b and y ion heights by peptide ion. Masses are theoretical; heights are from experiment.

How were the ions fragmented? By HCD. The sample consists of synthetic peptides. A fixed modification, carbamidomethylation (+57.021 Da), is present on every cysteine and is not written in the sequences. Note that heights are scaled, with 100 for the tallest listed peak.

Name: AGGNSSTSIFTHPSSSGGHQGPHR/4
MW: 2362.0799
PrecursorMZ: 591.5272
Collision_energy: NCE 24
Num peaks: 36
129.066 17 b2+
175.119 3 y1+
186.087 10 b3+
300.130 20 b4+
366.188 1 y6++
387.162 10 b5+
401.859 5 y12+++
409.231 1 y3+
447.545 2 y13+++
466.252 8 y4+
474.194 2 b6+
481.228 4 y14+++
530.250 16 y15+++
553.758 1 y11++
567.945 13 y16+++
580.770 2 b12++
590.599 2 b19+++
594.311 5 y5+
596.956 45 y17+++
602.284 36 y12++
630.638 70 y18+++
633.286 1 b20+++
659.649 100 y19+++
670.814 9 y13++
688.660 83 y20+++
721.338 17 y14++
726.674 14 y21+++
745.681 20 y22+++
764.688 16 y23+++
775.358 1 b9+
794.872 18 y15++
851.414 4 y16++
894.930 9 y17++
945.454 4 y18++
988.970 3 y19++
1032.486 1 y20++

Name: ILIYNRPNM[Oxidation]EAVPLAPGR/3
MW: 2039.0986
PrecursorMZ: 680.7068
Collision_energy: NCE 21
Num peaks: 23
227.175 35 b2+
305.687 55 y6++
329.193 3 y3+
340.259 9 b3+
355.221 5 y7++
400.230 4 y4+
513.314 3 y5+
610.367 100 y6+
630.824 9 b10++
634.327 4 y12++
666.342 45 b11++
709.436 7 y7+
712.377 3 y13++
715.877 22 b12++
769.399 10 y14++
773.467 3 b6+
780.473 3 y8+
850.930 42 y15++
907.473 70 y16++
909.515 1 y9+
964.015 6 y17++
1331.678 4 b11+
1430.746 14 b12+

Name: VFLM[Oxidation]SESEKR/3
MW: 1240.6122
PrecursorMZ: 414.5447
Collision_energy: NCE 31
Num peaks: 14
175.119 17 y1+
247.144 13 b2+
260.148 3 y4++
303.214 25 y2+
368.185 7 y6++
432.257 4 y3+
441.703 33 y7++
498.245 31 y8++
519.289 29 y4+
571.779 11 y9++
648.331 16 y5+
735.363 100 y6+
882.399 32 y7+
995.483 2 y8+

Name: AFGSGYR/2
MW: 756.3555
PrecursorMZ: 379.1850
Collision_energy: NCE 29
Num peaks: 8
175.119 7 y1+
219.113 8 b2+
276.134 1 b3+
343.666 2 y6++
395.204 4 y3+
482.236 10 y4+
539.257 100 y5+
686.326 7 y6+

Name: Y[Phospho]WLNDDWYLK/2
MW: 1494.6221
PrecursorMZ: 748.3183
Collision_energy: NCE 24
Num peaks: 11
147.113 18 y1+
260.197 9 y2+
423.260 8 y3+
430.116 91 b2+
543.200 9 b3+
609.340 9 y4+
626.803 9 y9++
724.366 6 y5+
839.393 17 y6+
953.436 90 y7+
1066.520 100 y8+

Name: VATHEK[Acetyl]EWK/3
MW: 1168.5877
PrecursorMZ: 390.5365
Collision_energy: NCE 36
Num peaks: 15
147.113 66 y1+
171.113 12 b2+
272.160 6 b3+
333.192 100 y2+
409.219 2 b4+
419.209 49 b7++
449.725 78 y6++
462.235 14 y3+
500.248 15 y7++
535.767 3 y8++
538.262 32 b5+
632.340 43 y4+
761.383 56 y5+
898.442 20 y6+
999.489 1 y7+

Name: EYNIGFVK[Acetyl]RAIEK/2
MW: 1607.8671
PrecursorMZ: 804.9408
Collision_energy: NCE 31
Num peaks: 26
147.113 12 y1+
276.155 14 y2+
293.113 18 b2+
389.239 3 y3+
407.156 38 b3+
460.277 3 y4+
516.814 2 y8++
520.240 3 b4+
545.324 12 y9++
577.262 2 b5+
601.866 13 y10++
610.825 3 b10++
616.378 9 y5+
658.888 21 y11++
724.330 2 b6+
740.420 10 y12++
786.483 17 y6+
885.552 20 y7+
1032.620 16 y8+
1089.641 100 y9+
1149.605 3 b9+
1202.726 18 y10+
1220.642 5 b10+
1316.769 14 y11+
1333.726 12 b11+
1462.769 9 b12+

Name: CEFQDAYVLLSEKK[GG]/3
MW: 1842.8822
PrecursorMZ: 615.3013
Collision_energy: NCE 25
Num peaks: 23
261.156 6 y1+
290.081 8 b2+
359.708 9 y5++
389.251 8 y2+
416.250 8 y6++
437.149 3 b3+
465.785 6 y7++
518.293 15 y3+
547.316 2 y8++
565.208 4 b4+
605.325 100 y4+
640.348 1 y10++
680.234 8 b5+
704.378 2 y11++
718.409 81 y5+
751.272 32 b6+
777.912 7 y12++
831.493 60 y6+
914.335 63 b7+
930.562 13 y7+
1013.403 49 b8+
1093.625 2 y8+
1126.487 14 b9+

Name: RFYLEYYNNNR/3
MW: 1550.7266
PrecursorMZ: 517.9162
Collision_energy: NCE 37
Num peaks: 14
175.119 19 y1+
289.162 6 y2+
304.177 9 b2+
403.205 21 y3+
467.240 35 b3+
517.248 85 y4+
518.250 21 b7++
580.324 42 b4+
680.311 56 y5+
709.367 100 b5+
843.374 24 y6+
872.430 23 b6+
972.417 5 y7+
1035.493 1 b7+

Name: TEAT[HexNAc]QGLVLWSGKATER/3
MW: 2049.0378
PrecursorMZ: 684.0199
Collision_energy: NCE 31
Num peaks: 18
175.119 20 y1+
231.098 100 b2+
302.135 47 b3+
405.209 6 y3+
467.741 6 y8++
476.246 24 y4+
524.283 8 y9++
573.817 8 y10++
630.359 7 y11++
658.870 84 y12++
661.363 10 y6+
722.899 49 y13++
748.395 33 y7+
934.474 67 y8+
1047.558 46 y9+
1146.627 43 y10+
1316.732 31 y12+
1444.791 12 y13+

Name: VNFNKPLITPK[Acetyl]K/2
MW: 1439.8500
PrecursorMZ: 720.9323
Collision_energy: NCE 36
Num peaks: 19
147.113 17 y1+
214.119 45 b2+
317.218 27 y2+
361.187 10 b3+
414.271 100 y3+
475.230 3 b4+
515.319 32 y4+
603.325 3 b5+
628.403 7 y5+
671.398 3 y11++
700.378 1 b6+
741.487 5 y6+
813.462 3 b7+
838.540 56 y7+
926.546 6 b8+
966.635 9 y8+
1027.594 4 b9+
1080.678 7 y9+
1227.746 5 y10+

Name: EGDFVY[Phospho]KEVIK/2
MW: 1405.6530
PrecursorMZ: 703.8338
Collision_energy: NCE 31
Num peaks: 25
147.113 63 y1+
187.071 3 b2+
260.197 51 y2+
302.098 27 b3+
359.265 13 y3+
430.220 4 y6++
449.167 11 b4+
479.754 16 y7++
488.308 12 y4+
524.705 4 b8++
548.235 5 b5+
553.288 69 y8++
610.802 25 y9++
616.403 17 y5+
639.312 32 y10++
791.265 4 b6+
859.432 100 y6+
919.360 4 b7+
958.501 51 y7+
1048.402 13 b8+
1105.569 15 y8+
1147.471 18 b9+
1220.596 5 y9+
1260.555 8 b10+
1277.618 1 y10+

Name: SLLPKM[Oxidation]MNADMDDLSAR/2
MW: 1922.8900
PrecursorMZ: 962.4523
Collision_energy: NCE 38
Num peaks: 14
175.119 39 y1+
201.123 75 b2+
246.156 5 y2+
333.188 12 y3+
446.272 100 y4+
561.299 63 y5+
676.326 16 y6+
805.852 7 y14++
807.367 31 y7+
922.393 16 y8+
993.431 14 y9+
1107.474 18 y10+
1238.514 14 y11+
1385.549 5 y12+

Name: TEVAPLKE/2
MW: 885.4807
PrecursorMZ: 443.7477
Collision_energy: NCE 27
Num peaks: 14
148.060 6 y1+
231.098 100 b2+
243.650 3 y4++
276.155 22 y2+
330.166 20 b3+
389.239 3 y3+
393.224 3 y7++
401.203 7 b4+
486.292 72 y4+
498.256 1 b5+
557.329 55 y5+
611.340 2 b6+
656.398 85 y6+
785.440 7 y7+